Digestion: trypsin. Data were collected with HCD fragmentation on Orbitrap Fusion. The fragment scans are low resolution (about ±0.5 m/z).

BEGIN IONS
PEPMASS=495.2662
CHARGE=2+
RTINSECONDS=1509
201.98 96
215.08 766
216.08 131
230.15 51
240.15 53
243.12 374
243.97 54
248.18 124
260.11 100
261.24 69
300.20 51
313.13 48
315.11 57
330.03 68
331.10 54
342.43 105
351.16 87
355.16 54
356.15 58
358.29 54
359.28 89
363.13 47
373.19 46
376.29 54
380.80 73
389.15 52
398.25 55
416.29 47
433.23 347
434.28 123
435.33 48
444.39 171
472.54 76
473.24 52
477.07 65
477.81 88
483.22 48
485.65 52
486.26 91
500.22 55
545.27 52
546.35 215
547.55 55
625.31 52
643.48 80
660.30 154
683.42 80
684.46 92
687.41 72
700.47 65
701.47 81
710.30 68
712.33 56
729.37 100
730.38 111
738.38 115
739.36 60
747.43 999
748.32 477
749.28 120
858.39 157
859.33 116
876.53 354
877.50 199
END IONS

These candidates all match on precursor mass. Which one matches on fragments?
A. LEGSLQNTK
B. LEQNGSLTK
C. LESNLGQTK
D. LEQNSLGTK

LESNLGQTK, choice C.

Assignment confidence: very strong
Interpreted peaks:
  215.08 a2+
  230.15 y2-H2O+
  243.12 b2+
  248.18 y2+
  358.29 y3-H2O+
  359.28 y3-NH3+
  376.29 y3+
  433.23 y4+
  434.28 y4+ isotope
  486.26 p-H2O++
  546.35 y5+
  660.30 y6+
  729.37 y7-H2O+
  730.38 y7-NH3+
  747.43 y7+
  748.32 y7+ isotope
  876.53 y8+
  877.50 y8+ isotope